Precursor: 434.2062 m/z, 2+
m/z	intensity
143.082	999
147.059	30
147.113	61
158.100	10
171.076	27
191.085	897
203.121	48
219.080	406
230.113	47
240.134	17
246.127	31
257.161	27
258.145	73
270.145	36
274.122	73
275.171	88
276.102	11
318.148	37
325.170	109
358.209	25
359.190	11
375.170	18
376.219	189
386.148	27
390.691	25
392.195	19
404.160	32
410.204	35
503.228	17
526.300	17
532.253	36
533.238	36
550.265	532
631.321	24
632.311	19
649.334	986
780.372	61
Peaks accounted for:
mz,ion
147.113,y1 +K
275.171,y2 +Q
376.219,y3 +T
550.265,y4 +C[+71.0371]
649.334,y5 +V
325.170,y5++
780.372,y6 +M
390.691,y6++
219.080,b2 +SM
318.148,b3 +V
257.161,y2-H2O
258.145,y2-NH3
358.209,y3-H2O
359.190,y3-NH3
532.253,y4-H2O
533.238,y4-NH3
631.321,y5-H2O
632.311,y5-NH3
191.085,a2
230.113,int TQ
246.127,int VC[+71.0371]-CO
274.122,int VC[+71.0371]
276.102,int C[+71.0371]T
375.170,int VC[+71.0371]T
386.148,int C[+71.0371]TQ-H2O
404.160,int C[+71.0371]TQ
503.228,int VC[+71.0371]TQ
Assignment: SMVC[+71.0371]TQK
Confidence in the match: 90%
Next best: none
Molecular formula: C34H62N10O12S2
Bond coverage: 6 of 6
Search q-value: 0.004
Source protein: DNA repair protein RAD50 (RAD50, Q92878)
Position in protein: 99-105
Species: Homo sapiens
Residues whose order the peaks leave open: none

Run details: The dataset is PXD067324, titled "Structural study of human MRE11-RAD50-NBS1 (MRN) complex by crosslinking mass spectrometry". Species: Homo sapiens. Recorded for this sample: material: purified recombinant MRN complex with ATM and DNA; strain: Expi293F (expression host); treatment: BS3 crosslinking with 80 bp dsDNA, ATP and ATM; extract: in-gel trypsin digest. The proteins underwent trypsin digestion. The data come from Orbitrap Exploris 480. Note that fragments of known charge are reported as if singly charged.